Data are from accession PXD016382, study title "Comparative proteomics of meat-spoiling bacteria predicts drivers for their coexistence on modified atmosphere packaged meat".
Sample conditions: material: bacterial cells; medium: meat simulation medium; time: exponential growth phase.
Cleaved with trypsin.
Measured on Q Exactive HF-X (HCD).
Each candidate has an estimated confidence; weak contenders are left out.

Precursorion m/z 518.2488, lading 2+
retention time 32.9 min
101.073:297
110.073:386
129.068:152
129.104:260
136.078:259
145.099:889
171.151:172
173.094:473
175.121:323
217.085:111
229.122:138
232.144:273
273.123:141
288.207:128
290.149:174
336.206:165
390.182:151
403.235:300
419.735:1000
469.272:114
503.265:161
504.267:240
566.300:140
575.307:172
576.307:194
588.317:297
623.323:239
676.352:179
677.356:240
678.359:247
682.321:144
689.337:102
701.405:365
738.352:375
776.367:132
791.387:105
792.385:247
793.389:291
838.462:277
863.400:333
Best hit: TASSAIDHAY
Probability correct: 0.80
Neutral mass: 1034.483 Da
Peak identities:
101.073:297 = ?
110.073:386 = H immonium
129.068:152 = ?
129.104:260 = ?
136.078:259 = Y immonium
145.099:889 = a2+
171.151:172 = ?
173.094:473 = b2+
175.121:323 = ?
217.085:111 = ?
229.122:138 = ?
232.144:273 = ?
273.123:141 = ?
288.207:128 = ?
290.149:174 = ?
336.206:165 = ?
390.182:151 = y3+
403.235:300 = ?
419.735:1000 = ?
469.272:114 = ?
503.265:161 = ?
504.267:240 = ?
566.300:140 = ?
575.307:172 = ?
576.307:194 = ?
588.317:297 = ?
623.323:239 = ?
676.352:179 = ?
677.356:240 = ?
678.359:247 = ?
682.321:144 = ?
689.337:102 = y6+
701.405:365 = ?
738.352:375 = ?
776.367:132 = y7+
791.387:105 = ?
792.385:247 = ?
793.389:291 = ?
838.462:277 = ?
863.400:333 = y8+